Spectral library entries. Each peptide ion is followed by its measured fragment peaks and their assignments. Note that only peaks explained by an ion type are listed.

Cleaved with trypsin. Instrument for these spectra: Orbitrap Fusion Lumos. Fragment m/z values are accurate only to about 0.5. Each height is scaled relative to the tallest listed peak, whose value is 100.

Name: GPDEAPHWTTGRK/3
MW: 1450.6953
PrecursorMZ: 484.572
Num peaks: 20
155.01 5 b2
270.14 6 b3
374.76 3 y6^2
399.27 3 b4
434.31 9 y7-H2O^2
443.47 21 y7^2
465.80 56 y12^3
470.27 5 b5
491.96 40 y8^2
527.50 20 y9^2
562.34 19 y5
583.00 15 y10-H2O^2
592.02 25 y10^2
640.58 11 y11-H2O^2
649.55 100 y11^2
686.40 10 b7-H2O
704.31 5 b7
748.46 31 y6
885.55 5 y7
982.65 8 y8
Posterior probability: 99%

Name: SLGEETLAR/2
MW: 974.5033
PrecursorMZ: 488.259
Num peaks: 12
173.11 24 a2
175.13 1 y1
201.11 6 b2
246.22 1 y2
258.12 2 b3
359.25 2 y3
460.30 7 y4
571.36 1 y5-H2O
589.37 13 y5
718.44 7 y6
757.44 4 y7-H2O
775.46 100 y7
Posterior probability: 99%

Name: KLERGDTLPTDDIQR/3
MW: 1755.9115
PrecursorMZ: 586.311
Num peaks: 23
400.87 10 b7^2
416.30 6 y3
422.86 60 y7^2
448.53 12 b8-H2O^2
457.49 32 b8^2
479.42 4 y8^2
531.32 8 y4
580.64 18 precursor-H2O^3
646.33 17 y5
699.45 4 b6
747.42 29 y6
758.55 12 y13^2
782.46 11 b7-H2O
783.42 5 b7-H2O M+1
800.48 14 b7
815.14 21 y14^2
826.49 10 y7-H2O
844.45 100 y7
885.57 16 a8
896.53 11 b8-NH3
913.55 56 b8
957.56 3 y8
1058.69 4 y9
Posterior probability: 99%